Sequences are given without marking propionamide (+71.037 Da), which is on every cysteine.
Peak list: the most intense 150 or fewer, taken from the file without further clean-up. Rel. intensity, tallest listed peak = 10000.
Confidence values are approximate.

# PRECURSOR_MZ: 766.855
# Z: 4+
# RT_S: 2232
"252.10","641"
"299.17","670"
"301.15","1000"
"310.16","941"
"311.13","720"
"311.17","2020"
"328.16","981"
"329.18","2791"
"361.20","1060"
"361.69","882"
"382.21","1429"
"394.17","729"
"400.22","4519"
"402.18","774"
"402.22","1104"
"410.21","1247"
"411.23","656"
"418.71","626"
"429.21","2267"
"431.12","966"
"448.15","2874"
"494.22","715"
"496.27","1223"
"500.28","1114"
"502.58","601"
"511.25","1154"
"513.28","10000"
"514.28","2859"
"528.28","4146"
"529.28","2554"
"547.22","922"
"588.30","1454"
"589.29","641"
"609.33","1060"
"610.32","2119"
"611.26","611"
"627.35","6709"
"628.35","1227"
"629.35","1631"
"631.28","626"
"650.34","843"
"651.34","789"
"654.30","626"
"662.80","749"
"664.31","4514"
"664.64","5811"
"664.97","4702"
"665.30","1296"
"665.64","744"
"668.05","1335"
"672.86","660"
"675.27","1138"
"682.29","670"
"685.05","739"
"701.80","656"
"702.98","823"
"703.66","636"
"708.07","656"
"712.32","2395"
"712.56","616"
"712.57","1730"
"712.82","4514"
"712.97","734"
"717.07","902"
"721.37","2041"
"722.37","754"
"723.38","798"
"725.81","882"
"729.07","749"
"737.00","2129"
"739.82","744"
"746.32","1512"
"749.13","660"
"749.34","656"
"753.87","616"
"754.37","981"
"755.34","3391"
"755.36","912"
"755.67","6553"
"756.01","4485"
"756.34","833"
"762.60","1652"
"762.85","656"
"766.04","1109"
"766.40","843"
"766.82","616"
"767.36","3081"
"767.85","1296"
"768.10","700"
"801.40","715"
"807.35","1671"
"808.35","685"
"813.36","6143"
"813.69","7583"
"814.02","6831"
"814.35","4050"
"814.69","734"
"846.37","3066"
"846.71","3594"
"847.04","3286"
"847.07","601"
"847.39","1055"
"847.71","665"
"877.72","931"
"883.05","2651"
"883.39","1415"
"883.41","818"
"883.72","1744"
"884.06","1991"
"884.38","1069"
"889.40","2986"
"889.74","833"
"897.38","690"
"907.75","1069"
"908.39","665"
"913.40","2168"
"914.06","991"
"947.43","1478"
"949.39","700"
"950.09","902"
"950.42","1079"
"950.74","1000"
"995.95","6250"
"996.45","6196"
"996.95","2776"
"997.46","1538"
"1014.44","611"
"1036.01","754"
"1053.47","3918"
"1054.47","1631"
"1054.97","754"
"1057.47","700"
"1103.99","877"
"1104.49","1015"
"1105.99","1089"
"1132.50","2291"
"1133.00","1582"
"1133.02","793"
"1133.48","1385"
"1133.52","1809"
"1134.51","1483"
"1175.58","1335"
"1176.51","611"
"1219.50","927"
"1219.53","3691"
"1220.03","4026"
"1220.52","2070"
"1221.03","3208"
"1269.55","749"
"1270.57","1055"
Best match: VTQAQVCGTDPESGDRCPELDAHPSGPR
How sure: 99%
PTMs: only the fixed ones; Chemical formula: C124H198N40O47S2; Calculated mass: 3063.3774 Da; Share of listed intensity explained: 62%; Species: Homo sapiens; Precursor neutral mass: 3063.391 Da; Stretches of unproven order: V1-Q3, E12-D15, R16-C17, P18-L20, P24-R28
Fragment annotation:
- AQV internal, 299.17
- b3-H2O, 311.17
- QAQ internal, 328.16
- b3, 329.18
- y7(2+), 361.20
- b4-H2O, 382.21
- b4, 400.22
- QVC internal, 402.18
- y8(2+), 418.71
- TQAQ internal, 429.21
- CGTD internal, 448.15
- a5, 500.28
- y13(3+), 502.58
- b5-NH3, 511.25
- y5, 513.28
- y5 13C, 514.28
- b5, 528.28
- b5 13C, 529.28
- y11(2+), 588.30
- b6-H2O, 609.33
- b6-NH3, 610.32
- b6, 627.35
- b6 13C, 628.35
- y6, 650.34
- y18(3+), 664.31
- y18(3+) 13C, 664.64
- y18(3+) 13C2, 664.97
- y18(3+) 13C3, 665.30
- y7, 721.37
- y7 13C, 722.37
- y21(3+), 755.34
- y21(3+) 13C, 755.67
- y21(3+) 13C2, 756.01
- y21(3+) 13C3, 756.34
- precursor-NH3(4+), 762.60
- precursor-NH3(4+) 13C, 762.85
- b7, 801.40
- y22(3+), 813.36
- y22(3+) 13C, 813.69
- y22(3+) 13C2, 814.02
- y22(3+) 13C3, 814.35
- y23(3+), 846.37
- y23(3+) 13C, 846.71
- y23(3+) 13C2, 847.04
- y17(2+), 947.43
- y18(2+), 995.95
- y18(2+) 13C, 996.45
- y18(2+) 13C2, 996.95
- y19(2+), 1053.47
- b10-NH3, 1057.47
- y20(2+), 1103.99
- y20(2+) 13C, 1104.49
- b20-H2O(2+), 1105.99
- y21(2+), 1132.50
- y21(2+) 13C, 1133.00
- y11, 1175.58
- y22(2+), 1219.53
- y22(2+) 13C, 1220.03
- y22(2+) 13C2, 1220.52

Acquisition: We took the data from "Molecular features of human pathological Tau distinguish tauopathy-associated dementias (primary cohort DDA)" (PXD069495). Taxon: Homo sapiens. Experimental condition: material: cerebral cortex; clinical group: chronic traumatic encephalopathy; extract: sarkosyl-insoluble fraction. Cleaved with trypsin. Measured on timsTOF Pro.